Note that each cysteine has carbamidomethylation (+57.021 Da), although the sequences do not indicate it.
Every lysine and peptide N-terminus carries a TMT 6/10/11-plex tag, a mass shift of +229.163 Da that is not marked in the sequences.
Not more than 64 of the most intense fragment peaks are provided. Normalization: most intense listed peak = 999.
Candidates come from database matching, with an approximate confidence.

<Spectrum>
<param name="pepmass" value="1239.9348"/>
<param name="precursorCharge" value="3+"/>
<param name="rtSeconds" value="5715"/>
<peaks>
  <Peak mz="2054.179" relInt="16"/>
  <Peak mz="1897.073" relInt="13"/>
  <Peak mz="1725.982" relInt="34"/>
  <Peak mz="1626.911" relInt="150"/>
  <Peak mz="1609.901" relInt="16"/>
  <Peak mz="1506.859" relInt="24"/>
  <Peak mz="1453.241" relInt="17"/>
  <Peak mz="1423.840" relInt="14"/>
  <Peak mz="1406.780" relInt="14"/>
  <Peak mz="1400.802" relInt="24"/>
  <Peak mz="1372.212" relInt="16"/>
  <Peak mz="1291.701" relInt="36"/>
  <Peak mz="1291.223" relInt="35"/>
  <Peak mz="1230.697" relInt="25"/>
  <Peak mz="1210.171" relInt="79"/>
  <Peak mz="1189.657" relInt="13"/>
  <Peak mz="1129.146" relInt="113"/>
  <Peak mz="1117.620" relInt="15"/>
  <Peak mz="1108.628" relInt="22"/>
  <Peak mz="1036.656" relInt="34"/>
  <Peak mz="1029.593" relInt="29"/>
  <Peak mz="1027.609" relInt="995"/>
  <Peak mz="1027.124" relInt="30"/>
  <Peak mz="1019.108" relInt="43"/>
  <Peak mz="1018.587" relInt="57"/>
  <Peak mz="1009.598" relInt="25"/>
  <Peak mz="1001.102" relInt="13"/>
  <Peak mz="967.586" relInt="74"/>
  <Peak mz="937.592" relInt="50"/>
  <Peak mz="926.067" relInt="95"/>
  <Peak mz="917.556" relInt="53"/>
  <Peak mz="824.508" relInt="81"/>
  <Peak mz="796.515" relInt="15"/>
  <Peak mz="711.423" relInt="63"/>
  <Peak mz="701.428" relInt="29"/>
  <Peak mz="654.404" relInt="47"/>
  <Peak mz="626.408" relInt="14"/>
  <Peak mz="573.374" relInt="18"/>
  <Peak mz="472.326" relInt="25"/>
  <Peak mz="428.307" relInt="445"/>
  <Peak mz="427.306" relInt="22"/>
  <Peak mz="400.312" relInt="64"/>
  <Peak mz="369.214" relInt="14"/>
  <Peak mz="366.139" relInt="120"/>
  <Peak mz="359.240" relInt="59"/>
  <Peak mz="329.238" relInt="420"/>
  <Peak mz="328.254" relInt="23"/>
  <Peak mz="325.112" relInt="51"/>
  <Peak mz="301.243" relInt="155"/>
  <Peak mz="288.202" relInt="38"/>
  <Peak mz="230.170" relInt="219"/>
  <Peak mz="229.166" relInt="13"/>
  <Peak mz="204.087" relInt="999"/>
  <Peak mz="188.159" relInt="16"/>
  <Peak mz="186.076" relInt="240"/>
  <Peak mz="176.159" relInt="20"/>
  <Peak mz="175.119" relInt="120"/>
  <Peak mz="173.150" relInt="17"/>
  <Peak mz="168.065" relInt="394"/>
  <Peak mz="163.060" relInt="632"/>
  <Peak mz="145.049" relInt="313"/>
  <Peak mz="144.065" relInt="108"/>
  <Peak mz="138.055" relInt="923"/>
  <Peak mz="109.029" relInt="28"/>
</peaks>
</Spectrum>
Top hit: VVPEGILVNQTLAIR, glycosylated (about 1867 Da of glycan, composition uncertain) 0.90
Observed mass: 3716.783 Da
Ion assignments: y1 (175.12) | y2 (288.20) | y3 (359.24) | y4 (472.33) | y5 (573.37) | y6 (701.43) | y9 (1027.61) | y13 (1423.84) | b1 (329.24) | b2 (428.31) | b4 (654.40) | b5 (711.42) | b6 (824.51) | b7 (937.59) | b8 (1036.66) | y9-H2O (1009.60) | y13-NH3 (1406.78) | a1 (301.24) | a2 (400.31) | a4 (626.41) | a6 (796.52) | ox HexNAc fragment (138.06) | ox HexNAc fragment (144.07) | ox HexNAc-2H2O (168.07) | ox HexNAc-H2O (186.08) | ox HexNAc (204.09) | ox HexHexNAc (366.14) | Y0 2+ (926.07) | Y2 2+ (1129.15) | Y3 2+ (1210.17) | Y4 2+ (1291.22) | Y5 2+ (1372.21) | Y1 (2054.18) | tag ion (230.17)

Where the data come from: The sample analysed here came from Canis lupus familiaris. Sample details: material: blood plasma. The protease here was trypsin. Mass spectrometer used: Q Exactive Plus.